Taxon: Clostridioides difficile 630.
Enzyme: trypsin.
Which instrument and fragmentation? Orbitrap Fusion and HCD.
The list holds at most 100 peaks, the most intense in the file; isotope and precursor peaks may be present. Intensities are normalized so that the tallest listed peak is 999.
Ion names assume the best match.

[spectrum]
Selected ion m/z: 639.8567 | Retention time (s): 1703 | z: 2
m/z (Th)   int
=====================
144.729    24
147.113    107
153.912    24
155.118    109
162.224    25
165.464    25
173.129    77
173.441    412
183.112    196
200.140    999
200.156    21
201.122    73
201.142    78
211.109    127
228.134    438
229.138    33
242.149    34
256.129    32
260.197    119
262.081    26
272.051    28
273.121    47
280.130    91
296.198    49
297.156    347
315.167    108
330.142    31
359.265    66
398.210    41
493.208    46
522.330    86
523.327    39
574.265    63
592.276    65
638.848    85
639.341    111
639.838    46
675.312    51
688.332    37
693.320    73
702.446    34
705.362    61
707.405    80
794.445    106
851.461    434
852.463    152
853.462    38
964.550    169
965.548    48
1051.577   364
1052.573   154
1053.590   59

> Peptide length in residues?
12 residues long.

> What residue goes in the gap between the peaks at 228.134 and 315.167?
Between the peaks lies a gap of 87.033, matching serine (S), for which the residue mass is 87.032.

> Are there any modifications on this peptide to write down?
No, nothing to report.

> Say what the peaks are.
147.113 y1 +K, 260.197 y2 +I, 359.265 y3 +V, 522.330 y4 +Y, 707.405 y6 +GQ, 794.445 y7 +S, 851.461 y8 +G, 964.550 y9 +L, 1051.577 y10 +S, 228.134 b2 +NL, 315.167 b3 +S, 211.109 b2-NH3, 297.156 b3-H2O, 200.140 a2, 173.129 int. LS-CO, 183.112 int. LS-H2O, 201.122 int. LS, 273.121 int. SGQ, 330.142 int. GSGQ, 201.142 a2 13C, 229.138 b2 13C, 852.463 y8 13C, 853.462 y8 13C2, 965.548 y9 13C, 1052.573 y10 13C

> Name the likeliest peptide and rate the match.
NLSLGSGQYVIK
P(correct): 99%